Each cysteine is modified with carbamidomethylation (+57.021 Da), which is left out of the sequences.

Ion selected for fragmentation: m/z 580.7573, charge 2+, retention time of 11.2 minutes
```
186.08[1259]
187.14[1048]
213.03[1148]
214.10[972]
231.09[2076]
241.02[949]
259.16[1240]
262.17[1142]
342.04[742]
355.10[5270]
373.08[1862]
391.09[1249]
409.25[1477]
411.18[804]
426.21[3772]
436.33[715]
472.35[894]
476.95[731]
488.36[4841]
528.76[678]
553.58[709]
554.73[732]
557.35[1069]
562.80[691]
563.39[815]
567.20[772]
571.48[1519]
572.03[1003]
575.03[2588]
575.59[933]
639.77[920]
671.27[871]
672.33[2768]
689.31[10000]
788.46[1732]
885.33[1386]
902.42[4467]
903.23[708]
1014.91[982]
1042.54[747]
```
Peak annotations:
| m/z | ion |
|---|---|
| 231.09 | a2 |
| 241.02 | b2-H2O |
| 259.16 | b2 |
| 262.17 | y2 |
| 355.10 | b3-H2O |
| 373.08 | b3 |
| 391.09 | y3 |
| 472.35 | b4 |
| 488.36 | y4 |
| 557.35 | y5-H2O |
| 572.03 | prec-H2O(2+) |
| 671.27 | y6-H2O |
| 672.33 | y6-NH3 |
| 689.31 | y6 |
| 788.46 | y7 |
| 885.33 | y8-NH3 |
| 902.42 | y8 |
| 903.23 | y8 M+1 |
Ranking:
* EENVNSPEDK 0.99
Chemical formula: C46H73N13O22 | Monoisotopic mass: 1159.4993 Da | Precursor error: +0.6 ppm | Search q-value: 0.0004 | From protein: Transcriptional regulator ATRX (Atrx, Q61687) | Species: Mus musculus | Observed mass: 1159.500 Da | Residues the ladder does not order: N5-S6, D9-K10

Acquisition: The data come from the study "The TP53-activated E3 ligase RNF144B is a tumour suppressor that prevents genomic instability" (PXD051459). Taxon: Mus musculus. The study asks which proteins the TP53 target E3 ubiquitin ligase RNF144B controls during suppression of transformation. Oncogene-expressing (E1A and HRas G12V) mouse embryonic fibroblasts carrying a control shRNA against Renilla luciferase or an shRNA against Rnf144b were compared by label-free steady-state proteomics in three biological replicates each. Sample details: material: oncogene-expressing (E1A, HRas G12V) mouse embryonic fibroblasts; genotype: control shRNA (Renilla); medium: DMEM with 10% FBS. The sample was digested using trypsin. Run on Orbitrap Eclipse, fragmented with HCD. Fragment m/z values are accurate only to about 0.5.